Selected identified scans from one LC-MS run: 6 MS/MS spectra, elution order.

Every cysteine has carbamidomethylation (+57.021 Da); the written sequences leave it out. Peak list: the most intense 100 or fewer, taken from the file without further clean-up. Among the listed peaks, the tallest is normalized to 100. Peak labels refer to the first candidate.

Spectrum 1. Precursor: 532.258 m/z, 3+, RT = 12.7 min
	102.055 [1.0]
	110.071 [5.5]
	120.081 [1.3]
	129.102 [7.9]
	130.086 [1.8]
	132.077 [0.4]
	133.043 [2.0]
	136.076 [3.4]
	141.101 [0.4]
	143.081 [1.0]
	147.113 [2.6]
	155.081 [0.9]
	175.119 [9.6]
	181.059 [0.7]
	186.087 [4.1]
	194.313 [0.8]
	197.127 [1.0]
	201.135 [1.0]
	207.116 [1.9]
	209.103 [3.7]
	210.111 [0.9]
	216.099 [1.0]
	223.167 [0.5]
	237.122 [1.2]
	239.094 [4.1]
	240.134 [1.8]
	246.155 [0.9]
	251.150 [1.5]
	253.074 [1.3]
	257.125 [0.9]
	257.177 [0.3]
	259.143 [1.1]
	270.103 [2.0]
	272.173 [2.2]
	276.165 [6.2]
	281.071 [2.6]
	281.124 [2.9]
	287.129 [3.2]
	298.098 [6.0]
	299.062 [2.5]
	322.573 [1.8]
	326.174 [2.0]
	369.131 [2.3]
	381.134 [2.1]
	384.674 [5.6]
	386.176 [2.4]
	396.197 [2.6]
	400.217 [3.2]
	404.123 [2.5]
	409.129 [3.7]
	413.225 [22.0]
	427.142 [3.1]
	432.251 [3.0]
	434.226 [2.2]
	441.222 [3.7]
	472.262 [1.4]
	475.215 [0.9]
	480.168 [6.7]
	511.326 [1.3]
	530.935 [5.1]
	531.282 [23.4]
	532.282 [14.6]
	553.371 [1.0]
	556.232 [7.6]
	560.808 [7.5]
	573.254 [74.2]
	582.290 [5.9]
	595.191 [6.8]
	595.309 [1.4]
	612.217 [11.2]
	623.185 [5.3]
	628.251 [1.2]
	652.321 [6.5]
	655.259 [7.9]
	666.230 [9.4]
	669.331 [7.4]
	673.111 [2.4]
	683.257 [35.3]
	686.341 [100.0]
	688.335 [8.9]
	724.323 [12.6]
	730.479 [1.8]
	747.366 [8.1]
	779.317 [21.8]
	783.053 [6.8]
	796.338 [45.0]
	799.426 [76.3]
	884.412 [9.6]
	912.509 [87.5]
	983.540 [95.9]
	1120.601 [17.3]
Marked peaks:
175.119 y1
276.165 y2
413.225 y3
207.116 y3²⁺
573.254 y4
287.129 y4²⁺
686.341 y5
799.426 y6
400.217 y6²⁺
912.509 y7
983.540 y8
1120.601 y9
560.808 y9²⁺
186.087 b2
612.217 b5
683.257 b6
796.338 b7
259.143 y2-NH3
396.197 y3-NH3
556.232 y4-NH3
298.098 b3-NH3
595.191 b5-NH3
666.230 b6-NH3
779.317 b7-NH3
655.259 a6
209.103 internal HA
369.131 internal CHA
404.123 internal NEC
409.129 internal ECH-H2O
427.142 internal ECH
102.055 immonium E
110.071 immonium H
133.043 immonium C(cam)
Likeliest peptide: ANECHAIILCHTR
Conf.: 99%
Could also be: nothing close
Modifications: only the fixed ones | Elemental formula: C65H107N23O20S2 | Explained intensity: 77% | Backbone bonds with an ion: 10 of 12

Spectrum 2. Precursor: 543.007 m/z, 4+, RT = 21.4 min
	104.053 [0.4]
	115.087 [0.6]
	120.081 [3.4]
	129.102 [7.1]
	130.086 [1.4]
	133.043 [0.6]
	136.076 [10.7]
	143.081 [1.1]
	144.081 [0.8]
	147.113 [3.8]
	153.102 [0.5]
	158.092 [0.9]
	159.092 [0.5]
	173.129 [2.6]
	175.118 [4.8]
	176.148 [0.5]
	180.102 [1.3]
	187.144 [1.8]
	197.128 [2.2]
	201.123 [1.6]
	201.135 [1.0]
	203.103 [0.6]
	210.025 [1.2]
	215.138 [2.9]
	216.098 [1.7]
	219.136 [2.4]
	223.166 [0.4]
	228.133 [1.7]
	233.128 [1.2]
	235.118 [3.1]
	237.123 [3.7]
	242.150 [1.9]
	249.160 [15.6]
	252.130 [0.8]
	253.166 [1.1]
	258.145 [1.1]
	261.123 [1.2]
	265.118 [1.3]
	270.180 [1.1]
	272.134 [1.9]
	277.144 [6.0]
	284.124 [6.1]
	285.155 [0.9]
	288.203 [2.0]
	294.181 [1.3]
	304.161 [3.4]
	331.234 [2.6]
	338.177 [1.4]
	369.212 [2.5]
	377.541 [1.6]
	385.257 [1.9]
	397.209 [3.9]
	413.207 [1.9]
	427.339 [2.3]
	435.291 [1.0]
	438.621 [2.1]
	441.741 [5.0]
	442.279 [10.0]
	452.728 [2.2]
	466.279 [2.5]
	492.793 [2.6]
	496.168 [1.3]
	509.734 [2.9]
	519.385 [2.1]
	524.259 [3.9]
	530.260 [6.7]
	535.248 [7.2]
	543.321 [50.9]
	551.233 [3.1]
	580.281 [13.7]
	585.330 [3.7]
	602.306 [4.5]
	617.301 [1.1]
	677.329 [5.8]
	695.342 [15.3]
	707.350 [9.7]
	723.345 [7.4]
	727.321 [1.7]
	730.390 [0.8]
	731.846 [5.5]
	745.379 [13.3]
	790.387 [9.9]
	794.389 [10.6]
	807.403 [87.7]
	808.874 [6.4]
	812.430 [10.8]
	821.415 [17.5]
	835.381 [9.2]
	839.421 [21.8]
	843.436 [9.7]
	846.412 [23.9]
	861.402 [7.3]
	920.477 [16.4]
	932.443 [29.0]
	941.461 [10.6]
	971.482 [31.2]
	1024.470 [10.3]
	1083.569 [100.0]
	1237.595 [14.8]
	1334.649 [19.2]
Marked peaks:
147.113 y1
466.279 y3
695.342 y5
971.482 y7
1237.595 y9
413.207 y9³⁺
1334.649 y10
580.281 y13³⁺
197.128 b2
835.381 b7
535.248 b9²⁺
129.102 y1-H2O
130.086 y1-NH3
677.329 y5-H2O
723.345 y11-H2O²⁺
861.402 y13-NH3²⁺
104.053 immonium M
120.081 immonium F
136.076 immonium Y
Likeliest peptide: VPM[Oxidation]SQFEPHEYLNDRYK
Conf.: 99%
Could also be: nothing close
Modifications: oxidation on M3 | Elemental formula: C97H141N25O30S | Explained intensity: 22% | Backbone bonds with an ion: 9 of 16

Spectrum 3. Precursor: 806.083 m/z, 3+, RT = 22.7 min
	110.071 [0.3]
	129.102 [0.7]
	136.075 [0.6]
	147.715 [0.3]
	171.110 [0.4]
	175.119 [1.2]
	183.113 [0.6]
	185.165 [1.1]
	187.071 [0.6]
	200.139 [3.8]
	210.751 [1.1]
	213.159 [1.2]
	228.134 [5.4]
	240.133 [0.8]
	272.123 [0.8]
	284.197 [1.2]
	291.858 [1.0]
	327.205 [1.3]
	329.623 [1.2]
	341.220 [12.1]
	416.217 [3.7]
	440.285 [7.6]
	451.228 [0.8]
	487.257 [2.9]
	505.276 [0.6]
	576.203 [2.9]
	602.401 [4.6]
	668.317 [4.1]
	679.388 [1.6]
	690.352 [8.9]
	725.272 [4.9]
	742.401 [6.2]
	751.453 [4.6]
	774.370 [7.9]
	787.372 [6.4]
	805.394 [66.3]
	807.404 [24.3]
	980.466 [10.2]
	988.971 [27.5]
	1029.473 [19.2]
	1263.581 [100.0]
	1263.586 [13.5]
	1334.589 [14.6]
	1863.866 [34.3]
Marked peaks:
175.119 y1
690.352 y6
1029.473 y9
1263.581 y11
774.370 y15²⁺
1863.866 y19
988.971 y20²⁺
228.134 b2
341.220 b3
440.285 b4
787.372 y7-H2O
980.466 y20-NH3²⁺
200.139 a2
185.165 internal LV-CO
213.159 internal LV
240.133 internal AAP
110.071 immonium H
Likeliest peptide: NILVLGTASAAAAPHSHDSATQQR
Conf.: 90%
Could also be: nothing close
Modifications: none | Elemental formula: C101H166N34O35 | Explained intensity: 60% | Backbone bonds with an ion: 9 of 23

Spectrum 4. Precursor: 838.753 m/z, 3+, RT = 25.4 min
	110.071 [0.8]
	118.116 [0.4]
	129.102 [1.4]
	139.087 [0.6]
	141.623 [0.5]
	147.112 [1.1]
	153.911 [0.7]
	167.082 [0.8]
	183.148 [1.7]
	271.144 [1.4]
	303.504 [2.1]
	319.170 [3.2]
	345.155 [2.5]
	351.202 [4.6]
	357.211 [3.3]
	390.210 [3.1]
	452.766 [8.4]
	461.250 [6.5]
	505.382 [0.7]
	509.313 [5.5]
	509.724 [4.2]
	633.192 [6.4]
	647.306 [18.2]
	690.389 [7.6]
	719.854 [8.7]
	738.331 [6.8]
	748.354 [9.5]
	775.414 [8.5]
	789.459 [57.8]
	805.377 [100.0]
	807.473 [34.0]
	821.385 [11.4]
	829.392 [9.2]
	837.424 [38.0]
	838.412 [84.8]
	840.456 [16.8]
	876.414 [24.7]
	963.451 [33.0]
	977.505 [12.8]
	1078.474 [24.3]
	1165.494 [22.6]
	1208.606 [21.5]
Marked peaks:
319.170 y3
390.210 y4
461.250 y5
647.306 y7
748.354 y8
805.377 y9
876.414 y10
963.451 y11
1078.474 y12
1165.494 y13
807.473 b8
452.766 b9²⁺
509.313 b10²⁺
690.389 b7-H2O
789.459 b8-H2O
110.071 immonium H
Likeliest peptide: LAAHTLTVPLASSSSDSAGTGEAAGSR
Conf.: 99%
Could also be: nothing close
Modifications: none | Elemental formula: C103H172N32O41 | Explained intensity: 59% | Backbone bonds with an ion: 13 of 26

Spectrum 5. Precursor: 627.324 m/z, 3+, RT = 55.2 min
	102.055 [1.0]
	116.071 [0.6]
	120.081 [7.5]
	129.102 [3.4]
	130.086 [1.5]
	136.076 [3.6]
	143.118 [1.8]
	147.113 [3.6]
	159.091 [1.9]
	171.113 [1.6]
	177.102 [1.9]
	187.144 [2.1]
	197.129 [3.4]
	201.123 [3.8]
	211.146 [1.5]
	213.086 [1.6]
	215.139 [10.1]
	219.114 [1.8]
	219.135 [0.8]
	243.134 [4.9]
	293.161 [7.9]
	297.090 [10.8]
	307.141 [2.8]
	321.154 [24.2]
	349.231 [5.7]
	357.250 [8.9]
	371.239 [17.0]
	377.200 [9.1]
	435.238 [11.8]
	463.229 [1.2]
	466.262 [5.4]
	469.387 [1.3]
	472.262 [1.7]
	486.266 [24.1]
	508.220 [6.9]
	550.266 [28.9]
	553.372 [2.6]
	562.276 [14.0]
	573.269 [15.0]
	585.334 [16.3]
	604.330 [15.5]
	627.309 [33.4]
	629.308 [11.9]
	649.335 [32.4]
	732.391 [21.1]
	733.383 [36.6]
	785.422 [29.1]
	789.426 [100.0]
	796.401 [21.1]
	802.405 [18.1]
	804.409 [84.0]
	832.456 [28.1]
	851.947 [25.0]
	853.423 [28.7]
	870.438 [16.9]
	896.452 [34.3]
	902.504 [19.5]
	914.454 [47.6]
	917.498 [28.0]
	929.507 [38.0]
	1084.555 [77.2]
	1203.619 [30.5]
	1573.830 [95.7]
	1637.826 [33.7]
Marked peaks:
435.238 y3
550.266 y4
649.335 y5
796.401 y6
853.423 y7
1637.826 y14
243.134 b2
914.454 b8
1084.555 b10
371.239 y3-CH4SO
486.266 y4-CH4SO
585.334 y5-CH4SO
789.426 y7-CH4SO
902.504 y8-CH4SO
1573.830 y14-CH4SO
896.452 b8-H2O
215.139 a2
102.055 immonium E
120.081 immonium F
Likeliest peptide: LEGEREVTLGFVDLM[Oxidation]R
Conf.: 90%
Could also be: nothing close
Modifications: oxidation on M15 | Elemental formula: C81H134N22O27S | Explained intensity: 52% | Backbone bonds with an ion: 7 of 15

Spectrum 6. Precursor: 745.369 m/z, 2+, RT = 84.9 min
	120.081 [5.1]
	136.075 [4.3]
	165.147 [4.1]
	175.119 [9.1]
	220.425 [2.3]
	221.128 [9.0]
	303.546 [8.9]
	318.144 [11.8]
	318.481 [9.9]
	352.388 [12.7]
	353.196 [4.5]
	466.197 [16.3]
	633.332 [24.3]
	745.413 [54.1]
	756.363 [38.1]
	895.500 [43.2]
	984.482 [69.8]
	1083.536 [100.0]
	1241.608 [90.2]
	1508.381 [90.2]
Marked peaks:
175.119 y1
756.363 y6
984.482 y8
1083.536 y9
1241.608 y11
318.144 b3-H2O
221.128 a2
120.081 immonium F
136.075 immonium Y
Likeliest peptide: TFSAVEVAAEYFR
Conf.: 90%
Could also be: nothing close
Modifications: none | Elemental formula: C69H100N16O21 | Explained intensity: 56% | Backbone bonds with an ion: 5 of 12

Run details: Derived from Chlamydomonas reinhardtii. The study examines how UV-B exposure changes the proteome of the green alga Chlamydomonas reinhardtii, with attention to photoprotection and light-harvesting complex proteins. Cells were exposed to UV-B or kept under a UV-B-blocking filter, both under dim white light, for 16 h, in three biological replicates each. The sample: material: cells, membrane-enriched pellet; treatment: control (UV-B blocked); time: 16 h; medium: High Salt Medium. For digestion, trypsin was used. Spectra were acquired on Q Exactive HF.